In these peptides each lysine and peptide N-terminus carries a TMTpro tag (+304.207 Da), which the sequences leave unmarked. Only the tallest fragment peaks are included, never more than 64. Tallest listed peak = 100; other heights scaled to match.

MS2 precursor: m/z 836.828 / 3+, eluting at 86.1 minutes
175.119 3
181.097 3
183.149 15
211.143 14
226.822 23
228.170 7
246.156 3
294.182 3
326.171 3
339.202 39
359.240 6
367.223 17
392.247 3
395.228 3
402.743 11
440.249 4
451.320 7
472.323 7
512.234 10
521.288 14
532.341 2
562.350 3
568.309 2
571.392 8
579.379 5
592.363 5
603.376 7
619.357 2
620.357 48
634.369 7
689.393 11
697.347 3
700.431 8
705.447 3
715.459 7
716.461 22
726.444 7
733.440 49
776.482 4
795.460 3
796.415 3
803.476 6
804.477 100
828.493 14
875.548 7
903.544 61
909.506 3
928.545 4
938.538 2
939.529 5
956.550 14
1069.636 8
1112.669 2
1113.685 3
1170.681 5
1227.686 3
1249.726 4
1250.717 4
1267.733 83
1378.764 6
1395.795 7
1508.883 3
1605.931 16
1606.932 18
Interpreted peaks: 175.119 [y1]; 183.149 [int(PL-CO)]; 211.143 [int(PL)]; 246.156 [y2]; 339.202 [int(PLQ)]; 359.240 [y3]; 392.247 [b1]; 440.249 [int(LQPT)]; 472.323 [y4]; 521.288 [b2]; 568.309 [int(PTLQQ)]; 571.392 [y5]; 592.363 [a3]; 620.357 [b3]; 634.369 [y11++]; 689.393 [y12-H2O++]; 697.347 [int(PTLQQE)]; 700.431 [y6]; 705.447 [a4]; 733.440 [b4]; 776.482 [a5]; 803.476 [y14++]; 804.477 [b5]; 828.493 [y7]; 875.548 [a6]; 903.544 [b6]; 938.538 [y8-H2O]; 939.529 [y8-NH3]; 956.550 [y8]; 1069.636 [y9]; 1113.685 [b8]; 1170.681 [y10]; 1249.726 [y11-H2O]; 1250.717 [y11-NH3]; 1267.733 [y11]; 1378.764 [y12-NH3]; 1395.795 [y12]; 1508.883 [y13]; 1605.931 [y14]; 1606.932 [y14 iso1]
Match: SEVLAVPLQPTLQQEVILAR (very high, 99%)
Calculated monoisotopic mass: 2507.4648 Da
Apparently also in the isolation window: QVAIPDIADLTSEQFQK [z=3] - 451.320 [y1]; 532.341 [b2]; 579.379 [y2]; 603.376 [b3]; 716.461 [b4]; 726.444 [y3]; 928.545 [b6]; 1112.669 [b8]; 1227.686 [b9]

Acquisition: Proteins were digested with trypsin. The mass spectrometer was Orbitrap Fusion Lumos.